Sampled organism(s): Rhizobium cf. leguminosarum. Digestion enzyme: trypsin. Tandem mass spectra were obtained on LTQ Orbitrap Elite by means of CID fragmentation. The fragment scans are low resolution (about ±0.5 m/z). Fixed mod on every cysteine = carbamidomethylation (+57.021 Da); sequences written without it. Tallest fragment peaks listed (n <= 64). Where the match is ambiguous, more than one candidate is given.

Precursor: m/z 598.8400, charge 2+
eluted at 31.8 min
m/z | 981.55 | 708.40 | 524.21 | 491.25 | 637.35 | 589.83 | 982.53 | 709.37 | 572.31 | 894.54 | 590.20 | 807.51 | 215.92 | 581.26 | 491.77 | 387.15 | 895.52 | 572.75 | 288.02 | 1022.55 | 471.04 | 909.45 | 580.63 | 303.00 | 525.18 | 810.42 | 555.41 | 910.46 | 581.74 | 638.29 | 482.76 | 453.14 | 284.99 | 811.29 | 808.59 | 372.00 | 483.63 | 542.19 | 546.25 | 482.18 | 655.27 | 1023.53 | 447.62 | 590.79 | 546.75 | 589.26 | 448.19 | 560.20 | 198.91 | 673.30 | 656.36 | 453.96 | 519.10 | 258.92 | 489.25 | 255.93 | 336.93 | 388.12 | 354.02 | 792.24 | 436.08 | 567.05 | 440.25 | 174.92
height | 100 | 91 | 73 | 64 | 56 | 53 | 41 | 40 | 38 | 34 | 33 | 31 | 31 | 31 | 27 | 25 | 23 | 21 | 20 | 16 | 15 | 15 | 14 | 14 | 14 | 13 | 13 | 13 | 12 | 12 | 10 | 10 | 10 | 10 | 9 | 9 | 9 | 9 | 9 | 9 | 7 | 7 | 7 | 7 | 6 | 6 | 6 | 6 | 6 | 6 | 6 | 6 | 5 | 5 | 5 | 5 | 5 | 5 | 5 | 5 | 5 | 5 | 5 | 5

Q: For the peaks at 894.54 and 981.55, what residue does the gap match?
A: The two peaks differ by 87.01; this matches serine (S), residue mass 87.03.

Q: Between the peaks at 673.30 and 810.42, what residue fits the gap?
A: Gap: 137.12 | Match: histidine (H) | Residue mass: 137.06

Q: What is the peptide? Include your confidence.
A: SQSSVALHVLR
Match probability: 99%

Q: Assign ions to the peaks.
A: y(1) = 174.92, b(2)-NH3 = 198.91, b(2) = 215.92, b(3)-H2O = 284.99, y(2) = 288.02, b(3) = 303.00, b(4)-H2O = 372.00, y(3) = 387.15, y(3) isotope = 388.12, b(5) = 489.25, y(9)(2+) = 491.25, y(4) = 524.21, y(4) isotope = 525.18, b(6)-H2O = 542.19, y(10)-H2O(2+) = 546.25, y(10)(2+) = 555.41, b(6) = 560.20, p-H2O(2+) = 589.83, y(5) = 637.35, y(5) isotope = 638.29, b(7)-H2O = 655.27, b(7) = 673.30, y(6) = 708.40, y(6) isotope = 709.37, y(7) = 807.51, y(7) isotope = 808.59, b(8) = 810.42, y(8) = 894.54, y(8) isotope = 895.52, b(9) = 909.45, y(9) = 981.55, y(9) isotope = 982.53, b(10) = 1022.55, b(10) isotope = 1023.53

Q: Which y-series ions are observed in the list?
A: y1, y2, y3, y4, y5, y6, y7, y8, y9 and y10.

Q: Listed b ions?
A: b2, b3, b5, b6, b7, b8, b9 and b10.

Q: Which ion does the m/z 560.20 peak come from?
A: Ion b(6) is the peak at m/z 560.20: the first 6 residues (SQSSVA), charge 1+.